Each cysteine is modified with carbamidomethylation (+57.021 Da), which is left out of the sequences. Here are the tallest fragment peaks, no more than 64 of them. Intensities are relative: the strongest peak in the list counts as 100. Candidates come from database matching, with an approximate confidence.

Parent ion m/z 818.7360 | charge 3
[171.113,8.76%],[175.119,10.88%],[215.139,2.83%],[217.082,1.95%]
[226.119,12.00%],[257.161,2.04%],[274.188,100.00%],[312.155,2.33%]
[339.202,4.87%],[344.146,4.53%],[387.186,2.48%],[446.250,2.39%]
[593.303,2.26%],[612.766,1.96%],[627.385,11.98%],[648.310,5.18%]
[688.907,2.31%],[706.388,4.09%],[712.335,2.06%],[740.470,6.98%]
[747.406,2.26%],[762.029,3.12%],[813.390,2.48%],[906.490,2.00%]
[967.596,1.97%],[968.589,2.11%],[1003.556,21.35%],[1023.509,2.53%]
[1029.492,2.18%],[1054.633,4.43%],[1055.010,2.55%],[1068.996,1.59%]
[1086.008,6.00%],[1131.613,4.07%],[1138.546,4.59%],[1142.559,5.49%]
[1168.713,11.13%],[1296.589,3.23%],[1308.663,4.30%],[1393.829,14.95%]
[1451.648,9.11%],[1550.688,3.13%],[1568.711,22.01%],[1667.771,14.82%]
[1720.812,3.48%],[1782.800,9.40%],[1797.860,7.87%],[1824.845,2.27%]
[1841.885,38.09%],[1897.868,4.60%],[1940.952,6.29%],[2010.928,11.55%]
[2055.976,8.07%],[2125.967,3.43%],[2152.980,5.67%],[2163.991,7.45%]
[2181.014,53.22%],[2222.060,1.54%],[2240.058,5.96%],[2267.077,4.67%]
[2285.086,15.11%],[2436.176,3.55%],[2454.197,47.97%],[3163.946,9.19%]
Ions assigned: no ion series assigned
First choice: not identified
Neutral mass: 2453.186 Da

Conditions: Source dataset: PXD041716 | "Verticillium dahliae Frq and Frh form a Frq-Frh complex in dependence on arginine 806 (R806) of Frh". The sample was obtained from Verticillium dahliae JR2. Mycelia grown 2 days in simulated xylem medium in light; GFP-trap pull-down; chloroform-methanol extraction; trypsin digestion with RapiGest; StageTip cleanup; LC-MS/MS on Q Exactive HF (HCD); MaxQuant/Perseus label-free analysis. Sample conditions: strain: JR2; material: mycelium; medium: simulated xylem medium; time: 2 days; extract: GFP pull-down eluate. The digesting enzyme was trypsin. The instrument was Q Exactive HF. Fragment m/z values are singly charged equivalents where a charge could be assigned, and as recorded otherwise.